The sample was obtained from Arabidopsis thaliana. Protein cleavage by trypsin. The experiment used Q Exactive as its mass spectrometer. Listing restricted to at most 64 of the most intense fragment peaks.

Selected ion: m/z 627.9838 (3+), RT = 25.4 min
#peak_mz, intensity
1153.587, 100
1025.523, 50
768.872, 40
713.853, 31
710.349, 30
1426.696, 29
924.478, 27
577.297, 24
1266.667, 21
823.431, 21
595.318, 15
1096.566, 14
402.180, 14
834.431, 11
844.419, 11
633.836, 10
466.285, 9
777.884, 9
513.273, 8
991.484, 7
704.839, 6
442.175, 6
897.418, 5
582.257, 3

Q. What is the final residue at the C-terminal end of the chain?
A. Lysine, i.e. K.

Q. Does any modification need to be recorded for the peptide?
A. Yes. Present: carbamidomethylation on C5.

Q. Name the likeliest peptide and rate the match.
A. GELRC(+57.02)IGATTLDEYRK
Confidence: fairly confident, 90%

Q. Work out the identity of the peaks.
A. 402.18 is internal C(+57.02)IGA | 466.29 is y3 | 513.27 is y8++ | 577.30 is y10++ | 595.32 is y4 | 633.84 is y11++ | 704.84 is y12-H2O++ | 710.35 is y5 | 713.85 is y12++ | 823.43 is y6 | 924.48 is y7 | 1025.52 is y8 | 1096.57 is y9 | 1153.59 is y10 | 1266.67 is y11 | 1426.70 is y12

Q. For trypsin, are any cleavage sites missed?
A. 2 left uncut: after R4 and R15.

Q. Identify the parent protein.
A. Chaperone protein ClpB3, chloroplastic (CLPB3, Q9LF37), residues 382 to 397 (other genes whose proteins hold it: 1).

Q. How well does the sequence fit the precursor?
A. The computed m/z is 627.9878; the error is therefore -6.3 ppm.

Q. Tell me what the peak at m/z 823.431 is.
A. Ion: y6. m/z: 823.431. Corresponds to the last 6 residues (LDEYRK), charge 1+.